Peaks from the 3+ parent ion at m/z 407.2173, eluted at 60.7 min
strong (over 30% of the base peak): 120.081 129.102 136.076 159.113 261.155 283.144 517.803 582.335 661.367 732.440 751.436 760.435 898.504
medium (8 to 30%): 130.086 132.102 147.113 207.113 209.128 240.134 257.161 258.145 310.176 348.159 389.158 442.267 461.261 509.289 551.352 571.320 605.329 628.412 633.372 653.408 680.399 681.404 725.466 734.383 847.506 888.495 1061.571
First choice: SAYFAEKLYK
Estimated confidence: very high
PTMs: none; Calculated monoisotopic mass: 1218.6285 Da; Explained intensity: 37%; Taxon: Homo sapiens; Observed mass: 1218.630 Da; Residues whose order the peaks leave open: S1-A2, K7-L8
Identified fragments:
immonium F 120.08
y1-H2O 129.10
y1-NH3 130.09
immonium Y 136.08
y1 147.11
y2 310.18
AEKL internal 442.27
y4 551.35
y5 680.40
y6 751.44
y7 898.50
y8 1061.57

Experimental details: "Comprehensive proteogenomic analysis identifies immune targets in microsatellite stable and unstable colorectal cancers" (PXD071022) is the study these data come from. Organism of origin: Homo sapiens. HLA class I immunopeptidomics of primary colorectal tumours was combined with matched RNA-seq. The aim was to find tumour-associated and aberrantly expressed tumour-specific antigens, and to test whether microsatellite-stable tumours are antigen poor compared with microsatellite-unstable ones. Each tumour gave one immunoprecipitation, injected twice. Sample details: material: primary tumor tissue (colon); clinical group: colorectal adenocarcinoma; extract: HLA class I peptides (W6/32 immunoprecipitation). No enzymatic digestion preceded the measurement of these peptides. Data acquired on Orbitrap Ascend.